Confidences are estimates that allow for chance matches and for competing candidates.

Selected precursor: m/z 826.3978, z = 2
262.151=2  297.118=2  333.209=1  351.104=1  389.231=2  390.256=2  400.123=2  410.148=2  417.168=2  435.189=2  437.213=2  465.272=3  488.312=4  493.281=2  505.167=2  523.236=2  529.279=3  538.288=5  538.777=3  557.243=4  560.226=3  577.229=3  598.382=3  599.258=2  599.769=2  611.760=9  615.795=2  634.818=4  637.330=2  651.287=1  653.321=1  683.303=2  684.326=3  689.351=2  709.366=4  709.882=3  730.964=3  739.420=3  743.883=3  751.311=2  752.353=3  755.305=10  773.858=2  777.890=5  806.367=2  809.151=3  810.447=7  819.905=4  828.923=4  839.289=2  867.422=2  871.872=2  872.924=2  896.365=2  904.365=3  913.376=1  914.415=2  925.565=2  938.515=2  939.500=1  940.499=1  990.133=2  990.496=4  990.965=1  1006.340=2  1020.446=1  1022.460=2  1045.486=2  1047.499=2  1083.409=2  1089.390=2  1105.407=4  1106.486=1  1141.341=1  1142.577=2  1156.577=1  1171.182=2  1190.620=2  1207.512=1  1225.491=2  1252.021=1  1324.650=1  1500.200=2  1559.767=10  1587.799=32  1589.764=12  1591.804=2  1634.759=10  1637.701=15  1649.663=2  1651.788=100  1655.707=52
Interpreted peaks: 262.151 y2+; 488.312 y4+; 739.420 y6+; 810.447 y7+; 938.515 y8+; 538.288 y9++; 709.366 y12++; 577.229 b5+; 913.376 b8+; 529.279 y9-H2O++; 743.883 y13-H2O++; 896.365 b8-NH3+; 1651.788 p+
Hits:
#1 M(ox)SDLNHQAHNLLSR - 0.70
#2 something unlisted - 0.30

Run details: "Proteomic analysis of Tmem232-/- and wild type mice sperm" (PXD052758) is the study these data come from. The sample comes from Mus musculus. The sample: material: sperm from caudal epididymis; time: 8 weeks old; multiplexed genotypes: Tmem232 knockout and wild type. Enzymatic digestion was performed using trypsin. The instrument in this experiment was timsTOF Pro. Where isotope peaks gave a fragment's charge, it was converted to its singly charged m/z.